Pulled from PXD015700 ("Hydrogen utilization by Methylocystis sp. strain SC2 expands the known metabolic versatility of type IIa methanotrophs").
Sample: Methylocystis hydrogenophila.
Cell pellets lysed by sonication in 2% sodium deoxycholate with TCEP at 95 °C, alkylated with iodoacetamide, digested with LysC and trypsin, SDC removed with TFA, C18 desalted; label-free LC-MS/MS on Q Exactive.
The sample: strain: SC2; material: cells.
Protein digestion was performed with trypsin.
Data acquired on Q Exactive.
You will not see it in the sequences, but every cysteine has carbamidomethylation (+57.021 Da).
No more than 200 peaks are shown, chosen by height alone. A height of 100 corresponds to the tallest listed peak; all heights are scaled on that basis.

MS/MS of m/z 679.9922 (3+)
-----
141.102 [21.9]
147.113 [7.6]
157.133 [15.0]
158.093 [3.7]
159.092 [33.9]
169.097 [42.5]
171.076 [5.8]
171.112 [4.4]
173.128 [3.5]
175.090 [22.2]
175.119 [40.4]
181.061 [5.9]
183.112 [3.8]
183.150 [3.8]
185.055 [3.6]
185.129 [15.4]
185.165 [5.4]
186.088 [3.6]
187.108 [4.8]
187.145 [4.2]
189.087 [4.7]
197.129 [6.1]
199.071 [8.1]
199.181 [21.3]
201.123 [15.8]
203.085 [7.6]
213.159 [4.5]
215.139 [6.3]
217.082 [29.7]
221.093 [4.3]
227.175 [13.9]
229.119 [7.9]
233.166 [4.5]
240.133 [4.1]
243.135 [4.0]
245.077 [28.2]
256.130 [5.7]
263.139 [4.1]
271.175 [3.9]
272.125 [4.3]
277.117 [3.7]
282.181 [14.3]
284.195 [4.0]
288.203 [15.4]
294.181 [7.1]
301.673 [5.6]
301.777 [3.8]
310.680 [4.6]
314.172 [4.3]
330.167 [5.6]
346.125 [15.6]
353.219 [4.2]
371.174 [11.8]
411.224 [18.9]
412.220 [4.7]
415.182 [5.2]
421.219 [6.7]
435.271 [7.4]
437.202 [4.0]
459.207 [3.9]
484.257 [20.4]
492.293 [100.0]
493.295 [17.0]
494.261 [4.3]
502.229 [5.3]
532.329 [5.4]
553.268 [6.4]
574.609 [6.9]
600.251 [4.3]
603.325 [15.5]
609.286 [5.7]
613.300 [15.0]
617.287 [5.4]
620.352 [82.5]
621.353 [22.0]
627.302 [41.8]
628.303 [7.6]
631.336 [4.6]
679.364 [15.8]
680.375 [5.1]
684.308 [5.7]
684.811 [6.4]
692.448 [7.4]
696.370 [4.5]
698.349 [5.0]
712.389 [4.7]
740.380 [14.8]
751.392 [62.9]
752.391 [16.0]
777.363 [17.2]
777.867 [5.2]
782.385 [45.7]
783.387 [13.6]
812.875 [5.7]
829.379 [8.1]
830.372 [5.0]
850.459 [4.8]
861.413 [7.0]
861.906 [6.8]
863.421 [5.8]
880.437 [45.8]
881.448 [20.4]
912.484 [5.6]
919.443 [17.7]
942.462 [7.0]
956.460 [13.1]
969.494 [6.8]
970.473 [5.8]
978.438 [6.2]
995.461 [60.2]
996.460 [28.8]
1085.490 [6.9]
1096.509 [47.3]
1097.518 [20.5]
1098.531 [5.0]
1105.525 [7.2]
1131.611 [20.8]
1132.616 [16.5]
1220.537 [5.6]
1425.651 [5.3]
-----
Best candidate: MAPAIETDLTDEMQGFLR (0.99)
PTMs: none
Elemental formula: C87H140N22O30S2
Matched intensity: 67%
Bonds covered: 14 of 17
Residues the ladder does not order: M1-A2, P3-A4, T7-D8
Ions assigned: 141.102 is int(AP-CO); 157.133 is int(AI-CO); 158.093 is y1-NH3; 169.097 is int(AP); 175.090 is a2; 175.119 is y1; 185.129 is int(AI); 186.088 is int(QG); 187.145 is int(LT-CO); 189.087 is int(TD-CO); 197.129 is int(LT-H2O); 199.071 is int(TD-H2O); 201.123 is int(DL-CO); 203.085 is b2; 215.139 is int(LT); 217.082 is int(TD); 229.119 is int(DL); 240.133 is int(APA); 243.135 is int(IE); 245.077 is int(DE); 271.175 is y2-NH3; 282.181 is int(PAI); 288.203 is y2; 310.680 is y5²⁺; 314.172 is int(AIE); 330.167 is int(TDL); 346.125 is int(ETD); 353.219 is int(APAI); 371.174 is b4; 411.224 is int(PAIE); 435.271 is y3; 459.207 is int(IETD); 484.257 is b5; 492.293 is y4; 493.295 is y4 isotope; 603.325 is y5-NH3; 613.300 is b6; 620.352 is y5; 621.353 is y5 isotope; 627.302 is int(PAIETD); 628.303 is int(PAIETD) isotope; 751.392 is y6; 752.391 is y6 isotope; 829.379 is b8; 861.413 is y15-NH3²⁺; 880.437 is y7; 881.448 is y7 isotope; 942.462 is b9; 978.438 is y8-NH3; 995.461 is y8; 996.460 is y8 isotope; 1096.509 is y9; 1097.518 is y9 isotope; 1098.531 is y9 2nd isotope